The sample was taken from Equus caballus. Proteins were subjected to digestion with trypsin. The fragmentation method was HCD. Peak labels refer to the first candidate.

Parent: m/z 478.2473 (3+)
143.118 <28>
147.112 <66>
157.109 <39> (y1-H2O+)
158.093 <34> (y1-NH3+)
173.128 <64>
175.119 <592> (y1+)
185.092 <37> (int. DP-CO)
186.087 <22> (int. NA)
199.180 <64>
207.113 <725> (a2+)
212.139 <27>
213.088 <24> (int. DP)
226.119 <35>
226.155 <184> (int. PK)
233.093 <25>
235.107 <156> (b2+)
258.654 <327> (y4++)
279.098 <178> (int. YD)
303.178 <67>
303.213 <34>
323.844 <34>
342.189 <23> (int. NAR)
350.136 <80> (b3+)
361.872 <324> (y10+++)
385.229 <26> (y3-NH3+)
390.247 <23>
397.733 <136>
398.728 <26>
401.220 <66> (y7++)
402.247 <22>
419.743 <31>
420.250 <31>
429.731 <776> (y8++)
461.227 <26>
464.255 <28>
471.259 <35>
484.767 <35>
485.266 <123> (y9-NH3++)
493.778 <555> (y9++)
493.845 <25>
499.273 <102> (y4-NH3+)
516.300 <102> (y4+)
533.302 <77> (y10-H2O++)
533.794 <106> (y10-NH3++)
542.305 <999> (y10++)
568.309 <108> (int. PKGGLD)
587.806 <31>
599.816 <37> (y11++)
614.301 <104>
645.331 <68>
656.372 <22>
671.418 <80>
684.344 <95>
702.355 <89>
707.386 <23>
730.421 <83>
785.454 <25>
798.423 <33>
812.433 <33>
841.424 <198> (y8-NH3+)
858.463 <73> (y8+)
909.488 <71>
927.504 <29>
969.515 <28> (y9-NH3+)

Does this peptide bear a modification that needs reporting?
The answer is no.

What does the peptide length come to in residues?
13 residues long.

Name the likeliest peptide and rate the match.
AYDPKGGLDNARR
ID confidence: 99%